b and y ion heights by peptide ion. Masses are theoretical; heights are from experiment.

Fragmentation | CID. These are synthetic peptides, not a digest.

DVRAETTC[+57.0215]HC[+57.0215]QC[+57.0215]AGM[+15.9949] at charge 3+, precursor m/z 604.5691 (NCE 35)
759.7978:999(b12^2+) 679.7824:551(b11^2+) 223.0747:286(y2) 454.1425:216(y4) 294.1118:173(y3)
773.3788:46(b7) 799.3024:43(y13^2+) 615.7532:39(b10^2+) 571.2834:39(b5) 535.7378:36(b9^2+)
742.2317:35(y6) 621.2119:26(y10^2+) 570.6881:21(y9^2+) 933.4095:16(b8) 879.2906:14(y7)
1070.4684:14(b9) 442.2408:12(b4) 1039.3213:11(y8) 371.2037:9(b3) 582.2010:8(y5)
467.2084:8(b8^2+) 685.7332:7(y11^2+) 387.1931:6(b7^2+) 1230.4990:5(b10) 186.1055:5(b3^2+)
215.1026:2(b2) 286.1454:2(b5^2+) 336.6692:1(b6^2+) 1140.3689:1(y9) 221.6241:1(b4^2+)
1358.5576:1(b11) 1241.4166:1(y10)

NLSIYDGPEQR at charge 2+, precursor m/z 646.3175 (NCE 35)
864.3846:999(y7) 1064.5007:663(y9) 586.2944:474(y5) 701.3213:397(y6) 977.4687:285(y8)
706.3406:226(b6) 228.1343:207(b2) 529.2729:170(y4) 591.3137:107(b5) 532.7540:101(y9^2+)
315.1663:73(b3) 428.2504:64(b4) 589.2960:54(y10^2+) 763.3621:52(b7) 303.1775:34(y2)
432.6960:34(y7^2+) 1117.5160:33(b10) 989.4575:25(b9) 489.2380:10(y8^2+) 860.4149:4(b8)
351.1643:1(y6^2+) 1177.5848:1(y10)

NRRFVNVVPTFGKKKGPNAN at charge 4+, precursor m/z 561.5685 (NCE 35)
524.2949:999(y15^3+) 704.4044:920(b19^3+) 694.3833:847(b12^2+) 548.6546:648(b14^3+) 592.3384:648(b10^2+)
758.4308:558(b13^2+) 493.2881:525(b8^2+) 680.7253:500(b18^3+) 629.8488:370(y12^2+) 728.4050:346(y7)
591.3529:320(b15^3+) 665.8726:318(b11^2+) 443.7539:240(b7^2+) 610.3601:210(b16^3+) 710.4079:181(y19^3+)
642.7110:160(b17^3+) 600.3100:151(y6) 457.2643:147(y9^2+) 530.7985:119(y10^2+) 428.7536:112(y8^2+)
679.3830:103(y13^2+) 472.2150:99(y5) 394.2197:91(b6^2+) 420.2349:75(y12^3+) 913.5214:69(y9)
364.7061:66(y7^2+) 822.4783:62(b14^2+) 785.9387:56(y15^2+) 415.1936:46(y4) 505.9563:46(b13^3+)
673.3893:41(b5) 658.3741:40(y18^3+) 787.4322:38(b6) 395.2280:35(b10^3+) 856.4999:29(y8)
606.3405:26(y17^3+) 214.1299:26(b3^2+) 886.5006:25(b7) 886.5258:25(b15^2+) 581.3224:23(y11^2+)
463.2580:22(b12^3+) 427.2524:22(b3) 985.5690:21(b8) 204.0979:21(y2) 329.1945:21(b8^3+)
835.4728:17(y16^2+) 453.2578:16(y13^3+) 318.1408:16(y3) 287.6641:15(b4^2+) 361.5454:11(b9^3+)
574.3209:11(b4) 1060.5898:10(y10) 354.2014:9(y10^3+) 337.1983:7(b5^2+) 271.1513:7(b2)
296.1717:7(b7^3+) 263.1489:6(b6^3+) 909.0071:6(y17^2+) 1258.6902:5(y12) 963.5629:3(b17^2+)
1082.6218:3(b9) 286.1715:2(y8^3+) 192.1118:2(b4^3+) 225.1346:2(b5^3+) 305.1786:2(y9^3+)
1020.5844:2(b18^2+) 1183.6694:1(b10)

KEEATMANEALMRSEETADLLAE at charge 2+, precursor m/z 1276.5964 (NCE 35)
1167.5513:999(b21^2+) 1203.0698:898(b22^2+) 1054.4672:579(b19^2+) 1111.0092:459(b20^2+) 996.9537:130(b18^2+)
997.4639:130(y18^2+) 1188.5565:80(b11) 1364.6362:77(y12) 1233.5957:72(y11) 1548.7574:66(y14)
1691.7727:62(b15) 1475.6981:55(b13) 1820.8153:53(b16) 1477.7203:53(y13) 1212.5488:52(y22^2+)
1862.8800:51(y17) 961.4351:49(b17^2+) 1993.9205:49(y18) 1004.4354:48(b9) 1075.4724:45(b10)
1791.8429:41(y16) 1921.8630:40(b17) 1319.5970:38(b12) 1992.9001:35(b18) 631.3297:33(y6)
910.9113:30(b16^2+) 761.3498:28(b7) 690.3127:27(b6) 1047.9878:26(y19^2+) 1677.8000:23(y15)
875.3928:21(b8) 990.4626:18(y9) 846.3900:16(b15^2+) 1562.7301:13(b14) 559.2722:13(b5)
1077.4946:12(y10) 861.4200:12(y8) 839.4036:11(y15^2+) 458.2245:11(b4) 732.3774:10(y7)
738.3527:8(b13^2+) 1083.5063:8(y20^2+) 387.1874:6(b3) 560.2926:6(y5) 896.4251:5(y16^2+)
739.3638:4(y13^2+) 660.3021:4(b12^2+) 617.3015:4(y11^2+) 445.2657:3(y4)